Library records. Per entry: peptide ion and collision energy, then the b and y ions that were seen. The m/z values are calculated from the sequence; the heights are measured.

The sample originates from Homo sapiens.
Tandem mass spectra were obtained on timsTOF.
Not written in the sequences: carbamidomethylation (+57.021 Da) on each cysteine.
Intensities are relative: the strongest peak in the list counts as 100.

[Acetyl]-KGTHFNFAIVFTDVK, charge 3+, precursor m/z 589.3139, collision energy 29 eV
246.181  68 [y2] | 329.182  58 [b3] | 361.208  59 [y3] |
364.180  51 [b6^2] | 437.714  66 [b7^2] | 462.256  59 [y4] |
473.233  100 [b8^2] | 529.775  50 [b9^2] | 609.324  52 [y5] |
708.393  96 [y6] | 821.477  28 [y7] | 874.421  20 [b7] |
892.514  67 [y8] | 945.458  17 [b8] | 1039.582  38 [y9] |
1058.542  7 [b9]

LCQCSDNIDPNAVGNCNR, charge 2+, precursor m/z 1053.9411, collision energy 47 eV
402.181  55 [b3] | 449.193  31 [y3] | 562.211  56 [b4] |
563.235  40 [y4] | 620.257  100 [y5] | 719.325  51 [y6] |
764.270  46 [b6] | 790.362  33 [y7] | 878.313  39 [b7] |
904.405  47 [y8] | 991.397  50 [b8] | 1001.458  48 [y9] |
1106.424  48 [b9] | 1116.485  30 [y10] | 1229.569  67 [y11] |
1388.557  33 [b12] | 1487.625  8 [b13]

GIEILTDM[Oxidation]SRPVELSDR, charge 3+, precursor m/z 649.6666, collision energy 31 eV
300.155  32 [b3] | 413.239  18 [b4] | 529.783  27 [y9^2] |
603.301  26 [y10^2] | 627.371  44 [b6] | 660.814  43 [y11^2] |
711.338  99 [y12^2] | 718.373  33 [y6] | 742.398  62 [b7] |
767.880  58 [y13^2] | 824.422  88 [y14^2] | 888.943  100 [y15^2] |
889.434  53 [b8] | 1229.620  16 [b11]